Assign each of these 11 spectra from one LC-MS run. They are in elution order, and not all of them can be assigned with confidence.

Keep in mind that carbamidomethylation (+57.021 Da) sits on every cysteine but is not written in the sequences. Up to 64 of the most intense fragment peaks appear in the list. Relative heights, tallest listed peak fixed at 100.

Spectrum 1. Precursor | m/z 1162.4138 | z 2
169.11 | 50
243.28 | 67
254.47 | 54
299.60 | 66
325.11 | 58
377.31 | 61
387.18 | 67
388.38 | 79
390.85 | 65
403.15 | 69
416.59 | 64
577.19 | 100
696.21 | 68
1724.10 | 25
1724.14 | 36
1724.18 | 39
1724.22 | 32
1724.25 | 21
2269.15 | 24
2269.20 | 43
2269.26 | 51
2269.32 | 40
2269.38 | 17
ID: unassigned

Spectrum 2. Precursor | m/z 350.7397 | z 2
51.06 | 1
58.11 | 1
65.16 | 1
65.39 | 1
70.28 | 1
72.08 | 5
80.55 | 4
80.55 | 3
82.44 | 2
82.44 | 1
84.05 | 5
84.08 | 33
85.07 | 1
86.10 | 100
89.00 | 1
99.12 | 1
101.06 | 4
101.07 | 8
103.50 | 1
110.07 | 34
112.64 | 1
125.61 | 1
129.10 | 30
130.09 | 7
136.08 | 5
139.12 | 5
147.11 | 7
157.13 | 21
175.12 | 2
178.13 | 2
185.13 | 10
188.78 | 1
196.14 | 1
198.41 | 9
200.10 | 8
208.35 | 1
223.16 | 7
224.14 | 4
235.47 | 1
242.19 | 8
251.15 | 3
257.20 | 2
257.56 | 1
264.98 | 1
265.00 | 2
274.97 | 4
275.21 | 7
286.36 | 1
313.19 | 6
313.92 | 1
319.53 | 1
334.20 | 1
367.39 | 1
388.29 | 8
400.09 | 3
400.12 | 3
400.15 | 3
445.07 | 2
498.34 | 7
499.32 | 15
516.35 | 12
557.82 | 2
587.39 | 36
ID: no reliable match

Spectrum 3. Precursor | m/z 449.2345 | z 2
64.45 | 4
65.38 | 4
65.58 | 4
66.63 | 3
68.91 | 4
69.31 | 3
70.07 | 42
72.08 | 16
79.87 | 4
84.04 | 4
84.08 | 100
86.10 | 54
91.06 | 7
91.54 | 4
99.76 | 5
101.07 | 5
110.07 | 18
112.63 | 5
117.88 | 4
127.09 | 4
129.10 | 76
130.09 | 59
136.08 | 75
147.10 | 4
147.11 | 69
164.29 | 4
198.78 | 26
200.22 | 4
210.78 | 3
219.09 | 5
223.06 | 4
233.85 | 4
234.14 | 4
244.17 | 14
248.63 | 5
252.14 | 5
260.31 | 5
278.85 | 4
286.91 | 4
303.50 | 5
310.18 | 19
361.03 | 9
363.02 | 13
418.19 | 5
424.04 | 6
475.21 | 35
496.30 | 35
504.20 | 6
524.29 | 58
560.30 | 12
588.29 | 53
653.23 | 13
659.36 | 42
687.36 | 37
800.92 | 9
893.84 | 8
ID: RNM[+15.9949]GLYK
Probability: 60%
Labelled peaks: 147.11 (y1), 310.18 (y2), 418.19 (b3), 475.21 (b4), 588.29 (b5), 129.10 (y1-H2O), 130.09 (y1-NH3), 524.29 (b5-CH4SO), 687.36 (b6-CH4SO), 560.30 (a5), 84.08 (imm(K-NH3)), 86.10 (imm(L/I)), 136.08 (imm(Y))

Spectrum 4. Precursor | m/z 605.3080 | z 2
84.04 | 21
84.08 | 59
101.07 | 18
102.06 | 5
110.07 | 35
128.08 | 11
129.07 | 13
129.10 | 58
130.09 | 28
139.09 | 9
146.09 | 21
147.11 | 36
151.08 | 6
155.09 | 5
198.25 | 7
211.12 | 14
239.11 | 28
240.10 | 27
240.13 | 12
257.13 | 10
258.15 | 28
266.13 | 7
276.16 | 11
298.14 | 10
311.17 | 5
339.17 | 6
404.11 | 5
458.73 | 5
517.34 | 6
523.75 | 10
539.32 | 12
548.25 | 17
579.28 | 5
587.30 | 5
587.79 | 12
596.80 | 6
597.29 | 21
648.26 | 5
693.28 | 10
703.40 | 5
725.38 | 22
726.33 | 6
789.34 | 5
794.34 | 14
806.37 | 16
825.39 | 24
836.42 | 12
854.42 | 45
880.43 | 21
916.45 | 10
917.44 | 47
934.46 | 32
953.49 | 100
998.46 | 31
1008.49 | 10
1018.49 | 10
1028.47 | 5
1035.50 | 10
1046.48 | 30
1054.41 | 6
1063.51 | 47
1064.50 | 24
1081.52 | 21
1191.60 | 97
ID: KEYSKPSNEK
Probability: 40%
Labelled peaks: 147.11 (y1), 276.16 (y2), 1081.52 (y9), 258.15 (b2), 934.46 (b8), 1063.51 (b9), 129.10 (y1-H2O), 130.09 (y1-NH3), 1064.50 (y9-NH3), 240.13 (b2-H2O), 916.45 (b8-H2O), 917.44 (b8-NH3), 458.73 (b8-H2O++), 1046.48 (b9-NH3), 523.75 (b9-NH3++), 596.80 (precursor-NH3++), 84.04 (imm(E-H2O)), 84.08 (imm(K-NH3)), 102.06 (imm(E))

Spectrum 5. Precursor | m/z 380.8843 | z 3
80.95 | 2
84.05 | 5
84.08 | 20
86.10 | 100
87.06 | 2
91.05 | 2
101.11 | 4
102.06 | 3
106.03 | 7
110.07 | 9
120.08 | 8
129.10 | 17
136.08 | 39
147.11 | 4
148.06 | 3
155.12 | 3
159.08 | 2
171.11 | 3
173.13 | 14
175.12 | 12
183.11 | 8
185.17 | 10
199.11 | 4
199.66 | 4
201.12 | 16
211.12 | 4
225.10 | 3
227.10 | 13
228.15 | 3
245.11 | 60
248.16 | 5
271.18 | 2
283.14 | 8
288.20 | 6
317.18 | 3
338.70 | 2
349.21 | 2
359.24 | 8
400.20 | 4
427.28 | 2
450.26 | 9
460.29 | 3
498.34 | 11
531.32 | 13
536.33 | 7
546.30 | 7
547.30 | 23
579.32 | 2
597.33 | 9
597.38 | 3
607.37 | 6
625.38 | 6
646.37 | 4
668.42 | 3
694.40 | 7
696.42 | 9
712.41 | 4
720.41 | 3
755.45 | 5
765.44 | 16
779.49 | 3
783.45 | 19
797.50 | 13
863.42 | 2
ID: LADGIPNTALR
Probability: 50%
Labelled peaks: 175.12 (y1), 288.20 (y2), 359.24 (y3), 460.29 (y4), 271.18 (y2-NH3), 86.10 (imm(L/I)), 87.06 (imm(N))

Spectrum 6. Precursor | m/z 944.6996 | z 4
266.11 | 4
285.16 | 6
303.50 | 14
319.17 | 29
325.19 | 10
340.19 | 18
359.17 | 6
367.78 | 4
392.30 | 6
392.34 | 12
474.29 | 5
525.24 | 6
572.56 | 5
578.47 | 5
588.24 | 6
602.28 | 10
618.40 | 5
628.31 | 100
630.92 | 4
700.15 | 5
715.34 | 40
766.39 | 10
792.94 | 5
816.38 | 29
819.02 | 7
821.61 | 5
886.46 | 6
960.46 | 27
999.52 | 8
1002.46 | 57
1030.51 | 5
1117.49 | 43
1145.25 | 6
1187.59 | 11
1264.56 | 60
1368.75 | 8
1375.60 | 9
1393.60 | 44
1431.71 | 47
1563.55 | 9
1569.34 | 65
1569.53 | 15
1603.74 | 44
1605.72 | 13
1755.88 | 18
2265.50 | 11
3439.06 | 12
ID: MATSSGAIMMNDCSVHTLIPNIPFGGIGHSGIGNYR
Probability: 60%
Labelled peaks: 340.19 (y6++), 766.39 (y7), 960.46 (y9), 1187.59 (y12), 1431.71 (y14), 1755.88 (y17), 588.24 (b7-H2O)

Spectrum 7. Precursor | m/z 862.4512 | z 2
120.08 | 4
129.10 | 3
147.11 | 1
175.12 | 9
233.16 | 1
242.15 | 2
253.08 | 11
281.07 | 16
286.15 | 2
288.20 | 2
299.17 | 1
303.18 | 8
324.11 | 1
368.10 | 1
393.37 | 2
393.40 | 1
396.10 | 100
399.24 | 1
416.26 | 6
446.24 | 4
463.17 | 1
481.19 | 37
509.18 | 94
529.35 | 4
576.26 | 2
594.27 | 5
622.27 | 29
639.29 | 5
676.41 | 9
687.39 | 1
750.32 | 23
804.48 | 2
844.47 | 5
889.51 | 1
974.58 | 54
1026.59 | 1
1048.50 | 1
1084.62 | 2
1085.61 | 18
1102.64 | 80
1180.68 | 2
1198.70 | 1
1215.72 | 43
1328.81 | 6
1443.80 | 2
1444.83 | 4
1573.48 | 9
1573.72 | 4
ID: unassigned

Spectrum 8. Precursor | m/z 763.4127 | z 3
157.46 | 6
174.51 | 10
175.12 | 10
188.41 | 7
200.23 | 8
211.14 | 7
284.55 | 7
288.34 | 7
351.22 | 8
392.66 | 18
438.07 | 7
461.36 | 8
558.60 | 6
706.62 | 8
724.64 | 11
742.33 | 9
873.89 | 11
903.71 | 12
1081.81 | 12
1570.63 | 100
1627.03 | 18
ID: unassigned

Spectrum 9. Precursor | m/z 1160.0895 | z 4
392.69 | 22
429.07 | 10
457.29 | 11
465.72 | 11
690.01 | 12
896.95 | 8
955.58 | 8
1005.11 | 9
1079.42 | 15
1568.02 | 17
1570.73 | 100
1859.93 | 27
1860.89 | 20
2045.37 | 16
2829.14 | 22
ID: unidentified

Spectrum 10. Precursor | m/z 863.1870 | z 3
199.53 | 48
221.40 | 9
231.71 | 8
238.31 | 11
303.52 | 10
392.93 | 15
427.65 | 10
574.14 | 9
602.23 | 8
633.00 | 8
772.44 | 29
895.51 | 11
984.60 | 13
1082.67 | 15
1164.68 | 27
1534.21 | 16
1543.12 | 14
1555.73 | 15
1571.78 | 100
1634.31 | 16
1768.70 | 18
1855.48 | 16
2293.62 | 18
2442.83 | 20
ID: RNGLILNNVIGIIGGVIVGPCVLVK
Probability: 60%
Labelled peaks: 772.44 (y7), 984.60 (y9), 895.51 (b8), 1164.68 (b11)

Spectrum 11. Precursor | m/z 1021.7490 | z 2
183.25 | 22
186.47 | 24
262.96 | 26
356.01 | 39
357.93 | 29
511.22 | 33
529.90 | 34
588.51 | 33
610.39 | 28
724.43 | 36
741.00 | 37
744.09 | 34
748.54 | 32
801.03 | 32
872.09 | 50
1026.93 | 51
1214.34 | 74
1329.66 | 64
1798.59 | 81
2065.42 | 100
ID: unassigned

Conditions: Sample: Schistosoma mansoni. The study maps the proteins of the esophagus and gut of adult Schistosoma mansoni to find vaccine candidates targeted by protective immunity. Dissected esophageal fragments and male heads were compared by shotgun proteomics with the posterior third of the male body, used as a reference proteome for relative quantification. Protein digestion was performed with trypsin.